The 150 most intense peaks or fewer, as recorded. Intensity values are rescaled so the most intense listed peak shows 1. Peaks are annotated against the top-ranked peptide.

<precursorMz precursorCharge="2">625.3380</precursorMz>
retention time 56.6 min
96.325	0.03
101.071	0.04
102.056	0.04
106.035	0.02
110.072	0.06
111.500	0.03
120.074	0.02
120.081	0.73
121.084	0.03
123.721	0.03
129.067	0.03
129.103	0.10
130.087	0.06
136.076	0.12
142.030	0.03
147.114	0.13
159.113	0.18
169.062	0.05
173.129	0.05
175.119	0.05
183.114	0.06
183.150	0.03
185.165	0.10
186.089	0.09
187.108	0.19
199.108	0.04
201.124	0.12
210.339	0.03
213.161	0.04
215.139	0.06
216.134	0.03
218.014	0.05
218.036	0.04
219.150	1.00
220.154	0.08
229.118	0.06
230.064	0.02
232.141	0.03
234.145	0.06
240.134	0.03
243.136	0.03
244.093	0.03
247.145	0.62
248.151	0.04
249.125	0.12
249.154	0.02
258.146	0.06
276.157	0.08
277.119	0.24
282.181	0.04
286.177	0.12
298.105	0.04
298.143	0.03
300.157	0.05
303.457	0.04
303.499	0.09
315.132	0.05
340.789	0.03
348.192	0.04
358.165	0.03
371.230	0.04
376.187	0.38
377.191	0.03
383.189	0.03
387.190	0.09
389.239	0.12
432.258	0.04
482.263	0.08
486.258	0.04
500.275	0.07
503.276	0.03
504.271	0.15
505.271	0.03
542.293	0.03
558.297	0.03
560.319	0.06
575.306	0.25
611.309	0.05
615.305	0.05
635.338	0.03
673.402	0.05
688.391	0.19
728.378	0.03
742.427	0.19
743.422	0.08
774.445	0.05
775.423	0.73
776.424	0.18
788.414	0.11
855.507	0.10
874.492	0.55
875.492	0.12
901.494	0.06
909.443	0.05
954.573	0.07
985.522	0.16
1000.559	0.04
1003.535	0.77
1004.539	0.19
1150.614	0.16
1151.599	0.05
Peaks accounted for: 147.114: y1 +K | 276.157: y2 +Q(+0.98) | 389.239: y3 +L | 504.271: y4 +D | 575.306: y5 +A | 688.391: y6 +L | 775.423: y7 +S | 874.492: y8 +V | 1003.535: y9 +E | 1150.614: y10 +F | 247.145: b2 +VF | 376.187: b3 +E | 129.103: y1-H2O | 130.087: y1-NH3 | 258.146: y2-H2O | 371.230: y3-H2O | 486.258: y4-H2O | 985.522: y9-H2O | 219.150: a2 | 348.192: a3 | 159.113: int VS-CO | 173.129: int SL-CO | 183.114: int SL-H2O | 187.108: int VS | 201.124: int SL | 215.139: int LQ(+0.98)-CO | 229.118: int EV | 243.136: int LQ(+0.98) | 249.125: int FE-CO | 277.119: int FE | 300.157: int LAD | 358.165: int DLQ(+0.98) | 387.190: int SLAD | 102.056: E immonium | 120.081: F immonium | 121.084: F immonium 13C | 220.154: a2 13C | 248.151: b2 13C | 377.191: b3 13C | 505.271: y4 13C | 776.424: y7 13C | 875.492: y8 13C | 1004.539: y9 13C
Sequence: VFEVSLADLQ(+0.98)K, probability 0.99
Formula: C57H92N12O19; Theoretical neutral mass: 1248.6602 Da; Share of listed intensity explained: 74%; Bond coverage: 10 of 10; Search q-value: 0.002; Measured neutral mass: 1248.661 Da; Stretches of unproven order: none

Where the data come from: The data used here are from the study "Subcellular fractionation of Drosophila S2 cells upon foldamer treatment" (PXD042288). Derived from Drosophila melanogaster. The study examines how synthetic foldamers that mimic double-stranded DNA affect the chromatin-bound proteome, with a focus on interference with the origin recognition complex. Drosophila cells were grown with 10 µM foldamer or without foldamer for 48 h, then separated into subcellular fractions for proteomic comparison. Recorded for this sample: material: cultured cells; medium: Schneider's Drosophila medium; time: 48 h. Protease used: trypsin. Instrument: Q Exactive HF (fragmentation by HCD).